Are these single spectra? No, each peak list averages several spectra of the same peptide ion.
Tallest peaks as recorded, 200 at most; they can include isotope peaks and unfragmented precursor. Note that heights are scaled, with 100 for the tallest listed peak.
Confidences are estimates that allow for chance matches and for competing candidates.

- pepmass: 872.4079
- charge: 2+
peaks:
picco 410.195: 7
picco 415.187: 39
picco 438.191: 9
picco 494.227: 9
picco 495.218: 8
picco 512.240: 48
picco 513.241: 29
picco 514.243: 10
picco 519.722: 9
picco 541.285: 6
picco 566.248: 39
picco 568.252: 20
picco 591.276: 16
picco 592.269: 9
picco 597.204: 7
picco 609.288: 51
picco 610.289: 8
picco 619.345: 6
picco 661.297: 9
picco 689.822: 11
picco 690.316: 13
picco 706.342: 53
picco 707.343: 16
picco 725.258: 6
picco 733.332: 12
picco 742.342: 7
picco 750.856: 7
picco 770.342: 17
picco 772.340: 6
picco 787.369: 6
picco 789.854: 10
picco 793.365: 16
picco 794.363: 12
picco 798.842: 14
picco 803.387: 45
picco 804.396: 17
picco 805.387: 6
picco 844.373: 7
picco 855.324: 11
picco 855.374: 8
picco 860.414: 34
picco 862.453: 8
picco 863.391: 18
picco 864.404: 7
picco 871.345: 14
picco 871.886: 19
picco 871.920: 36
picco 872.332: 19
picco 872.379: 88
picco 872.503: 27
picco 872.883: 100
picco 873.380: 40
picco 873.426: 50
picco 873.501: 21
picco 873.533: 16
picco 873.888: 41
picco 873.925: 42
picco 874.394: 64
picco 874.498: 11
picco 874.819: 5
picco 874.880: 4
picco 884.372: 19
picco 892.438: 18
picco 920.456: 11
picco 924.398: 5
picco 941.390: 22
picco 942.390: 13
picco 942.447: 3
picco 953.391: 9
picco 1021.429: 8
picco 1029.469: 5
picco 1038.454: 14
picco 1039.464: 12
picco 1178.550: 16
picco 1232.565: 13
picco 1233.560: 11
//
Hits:
1) DGPPAQGFNGPPPPPGQN (near certain, 99%)
PTMs: none | Calculated monoisotopic mass: 1742.8012 Da | Matched intensity: 40% | Bond coverage: 9 of 17 | Residues whose order the peaks leave open: D1-A5, G7-F8, P15-N18
Explained peaks: 415.187 y4, 512.240 y5, 609.288 y6, 706.342 y7, 803.387 y8, 860.414 y9, 1178.550 y12, 438.191 b5, 566.248 b6, 770.342 b8, 884.372 b9, 941.390 b10, 1038.454 b11, 1232.565 b13, 495.218 y5-NH3, 592.269 y6-NH3, 1021.429 b11-NH3, 410.195 a5, 742.342 a8, 863.391 parent-H2O^2, 513.241 y5+i, 514.243 y5+2i, 610.289 y6+i, 707.343 y7+i, 804.396 y8+i, 805.387 y8+2i, 942.390 b10+i, 1039.464 b11+i, 1233.560 b13+i

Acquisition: The specimen is from Zea mays. Acquired with CID fragmentation.